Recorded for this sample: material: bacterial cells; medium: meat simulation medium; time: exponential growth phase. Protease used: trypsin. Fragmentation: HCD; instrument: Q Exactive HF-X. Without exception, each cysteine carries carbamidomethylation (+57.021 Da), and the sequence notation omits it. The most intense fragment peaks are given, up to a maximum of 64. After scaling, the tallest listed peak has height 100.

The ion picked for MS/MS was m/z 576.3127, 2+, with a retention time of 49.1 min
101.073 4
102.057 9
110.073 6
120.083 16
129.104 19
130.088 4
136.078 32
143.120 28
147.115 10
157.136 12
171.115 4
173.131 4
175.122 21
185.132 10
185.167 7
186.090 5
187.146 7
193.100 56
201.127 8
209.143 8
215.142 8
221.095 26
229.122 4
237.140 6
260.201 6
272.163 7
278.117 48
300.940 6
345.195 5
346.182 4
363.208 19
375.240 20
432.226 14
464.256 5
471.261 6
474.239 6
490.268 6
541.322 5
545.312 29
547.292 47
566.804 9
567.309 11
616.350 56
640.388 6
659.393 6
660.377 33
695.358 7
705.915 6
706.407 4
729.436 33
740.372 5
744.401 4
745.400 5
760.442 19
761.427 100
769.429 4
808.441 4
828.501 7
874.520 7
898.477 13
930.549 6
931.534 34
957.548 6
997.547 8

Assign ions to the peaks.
{"y1 +R": 175.122, "y3 +SL": 375.240, "y4 +N[Deamidated]": 490.268, "y5 +G": 547.292, "y6 +L": 660.377, "y7 +T": 761.427, "y8 +I": 874.520, "y9 +G": 931.534, "b2 +GY": 221.095, "b3 +G": 278.117, "y7-17": 744.401, "b5-18": 474.239, "a2": 193.100, "prec-18(2+)": 567.309, "GI-28 internal": 143.120, "GI internal": 171.115, "SL-28 internal": 173.131, "IT-28 internal": 187.146, "SL internal": 201.127, "IT internal": 215.142, "GIT internal": 272.163, "immonium Y": 136.078}

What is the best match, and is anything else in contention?
GYGITLGN[Deamidated]SLR
Estimated confidence: firm, 99%
Lower-ranked matches: nothing close

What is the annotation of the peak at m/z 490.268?
m/z 490.268 is identified as y4, representing the last 4 residues (NSLR), charge 1+.